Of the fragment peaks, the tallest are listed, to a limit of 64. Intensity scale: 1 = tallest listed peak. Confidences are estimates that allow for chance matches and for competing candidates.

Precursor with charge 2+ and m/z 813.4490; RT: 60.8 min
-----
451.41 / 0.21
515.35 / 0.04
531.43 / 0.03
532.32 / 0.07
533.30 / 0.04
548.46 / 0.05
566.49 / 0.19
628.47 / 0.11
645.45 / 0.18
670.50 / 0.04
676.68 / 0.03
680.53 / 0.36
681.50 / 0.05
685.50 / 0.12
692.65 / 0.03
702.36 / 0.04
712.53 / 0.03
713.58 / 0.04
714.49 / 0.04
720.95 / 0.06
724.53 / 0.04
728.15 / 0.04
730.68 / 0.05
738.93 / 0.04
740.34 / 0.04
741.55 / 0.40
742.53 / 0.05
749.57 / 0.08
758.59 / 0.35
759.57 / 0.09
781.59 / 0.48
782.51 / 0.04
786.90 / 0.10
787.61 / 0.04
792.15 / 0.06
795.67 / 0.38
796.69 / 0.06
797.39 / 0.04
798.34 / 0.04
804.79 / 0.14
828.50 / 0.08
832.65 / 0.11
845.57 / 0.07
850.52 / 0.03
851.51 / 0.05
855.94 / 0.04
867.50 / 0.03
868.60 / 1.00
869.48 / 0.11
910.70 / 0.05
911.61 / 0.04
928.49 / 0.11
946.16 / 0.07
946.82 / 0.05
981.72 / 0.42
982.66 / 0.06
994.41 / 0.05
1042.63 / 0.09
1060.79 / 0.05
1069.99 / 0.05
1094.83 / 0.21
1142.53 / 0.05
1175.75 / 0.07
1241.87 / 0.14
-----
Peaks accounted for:
451.41 → y1
566.49 → y2
680.53 → y3
781.59 → y4
868.60 → y5
981.72 → y6
1094.83 → y7
1241.87 → y8
685.50 → y9++
532.32 → b5
645.45 → b6
758.59 → b7
845.57 → b8
1060.79 → b10
1175.75 → b11
850.52 → y5-H2O
851.51 → y5-NH3
515.35 → b5-NH3
628.47 → b6-NH3
741.55 → b7-NH3
828.50 → b8-NH3
1042.63 → b10-H2O
804.79 → parent-H2O++
681.50 → y3 13C
742.53 → b7-NH3 13C
759.57 → b7 13C
782.51 → y4 13C
869.48 → y5 13C
982.66 → y6 13C
Ranking:
  NAAQFLLSTNDK[TMTpro] (prob. 99%)
PTMs: a TMTpro tag on K12
Chemical formula: C65[13C]7H117N17[15N]2O23
Calculated monoisotopic mass: 1624.8745 Da
Bond coverage: 9 of 11
From protein: Serine/threonine-protein phosphatase 2A 55 kDa regulatory subunit B alpha isoform (PPP2R2A, P63151)
Measured neutral mass: 1624.883 Da
Stretches of unproven order: N1-A3

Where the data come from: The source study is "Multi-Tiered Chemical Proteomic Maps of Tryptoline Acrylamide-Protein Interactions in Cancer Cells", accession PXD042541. Organism of origin: Homo sapiens. The sample: strain: Ramos; material: cells. The proteins were cleaved with trypsin. MS2 fragmentation method: CID. Expect fragment mass errors of up to 0.5 m/z.